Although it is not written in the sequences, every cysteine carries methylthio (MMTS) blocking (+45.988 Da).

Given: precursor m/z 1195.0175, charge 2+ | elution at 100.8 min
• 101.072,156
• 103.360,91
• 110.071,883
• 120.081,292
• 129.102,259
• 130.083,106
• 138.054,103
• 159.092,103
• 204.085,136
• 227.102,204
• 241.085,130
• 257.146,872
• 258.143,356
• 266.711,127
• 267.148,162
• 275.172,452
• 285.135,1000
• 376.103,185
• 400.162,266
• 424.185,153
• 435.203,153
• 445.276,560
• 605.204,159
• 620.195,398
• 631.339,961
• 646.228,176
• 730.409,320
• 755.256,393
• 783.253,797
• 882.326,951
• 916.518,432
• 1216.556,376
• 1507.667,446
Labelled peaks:
* 101.072 = Imm-Q
* 110.071 = Imm-H
* 120.081 = Imm-F
* 129.102 = y1-H2O
* 258.143 = y2-NH3
* 275.172 = y2
* 285.135 = b2
* 400.162 = b3
* 445.276 = y4
* 620.195 = b5
* 631.339 = y6
* 730.409 = y7
* 783.253 = b6
* 882.326 = b7
Hits:
  HFDCAYVYQNENEVGEGIQK, probability 90%
PTMs: only the fixed ones | Chemical formula: C103H149N27O35S2 | Calculated monoisotopic mass: 2388.0151 Da | Mass error: +2.2 ppm | Explained intensity: 63% | Bonds covered: 9 of 19 | From protein: aldose reductase (AKR1B1, A0A8V0YJV4) | Protein's organism: Gallus gallus

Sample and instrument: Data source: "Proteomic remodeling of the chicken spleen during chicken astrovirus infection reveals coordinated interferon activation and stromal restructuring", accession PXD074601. The sample derives from Gallus gallus. Sample details: strain: specific-pathogen-free White Leghorn; material: spleen; time: 4 days post-infection. Protease: trypsin. Spectra from Q Exactive.